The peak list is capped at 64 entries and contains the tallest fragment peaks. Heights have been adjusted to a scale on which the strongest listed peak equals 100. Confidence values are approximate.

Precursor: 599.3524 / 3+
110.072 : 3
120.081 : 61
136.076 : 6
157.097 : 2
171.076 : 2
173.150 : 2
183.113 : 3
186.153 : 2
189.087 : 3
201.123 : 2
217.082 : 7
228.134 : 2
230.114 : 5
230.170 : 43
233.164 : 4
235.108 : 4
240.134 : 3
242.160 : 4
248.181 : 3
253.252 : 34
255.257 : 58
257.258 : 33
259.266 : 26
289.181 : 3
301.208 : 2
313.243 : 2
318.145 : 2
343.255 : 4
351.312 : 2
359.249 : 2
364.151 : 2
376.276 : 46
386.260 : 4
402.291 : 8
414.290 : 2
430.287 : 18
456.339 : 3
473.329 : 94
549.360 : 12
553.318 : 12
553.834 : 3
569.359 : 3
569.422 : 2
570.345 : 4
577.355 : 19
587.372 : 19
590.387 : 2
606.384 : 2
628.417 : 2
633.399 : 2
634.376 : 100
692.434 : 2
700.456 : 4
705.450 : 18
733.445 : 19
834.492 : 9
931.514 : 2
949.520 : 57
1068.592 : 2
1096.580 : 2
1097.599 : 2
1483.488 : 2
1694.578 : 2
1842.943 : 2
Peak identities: 120.08 is F immonium, 157.10 is internal GV, 183.11 is internal VT-H2O, 189.09 is internal TD-CO, 201.12 is internal VT, 217.08 is internal TD, 228.13 is internal IN, 230.17 is whole tag, 289.18 is b2++, 359.25 is y1-NH3, 364.15 is internal TDF, 376.28 is y1, 402.29 is a1, 430.29 is b1, 473.33 is y2, 549.36 is a2, 569.36 is y3-H2O, 570.35 is y3-NH3, 577.36 is b2, 587.37 is y3, 606.38 is a3, 634.38 is b3, 700.46 is y4, 705.45 is a4, 733.45 is b4, 834.49 is b5, 931.51 is b6-H2O, 949.52 is b6, 1068.59 is a7, 1096.58 is b7
Candidate sequences:
- [TMT6plex]-K[Lactyl]FGVTDFINPK[TMT6plex] (prob. 0.75)

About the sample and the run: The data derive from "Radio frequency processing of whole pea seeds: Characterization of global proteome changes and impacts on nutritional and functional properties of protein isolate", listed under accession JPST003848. Species sampled: Lathyrus oleraceus subsp. oleraceus. Sample conditions: material: seed protein isolate. enzyme=trypsin. Instrument | Q Exactive.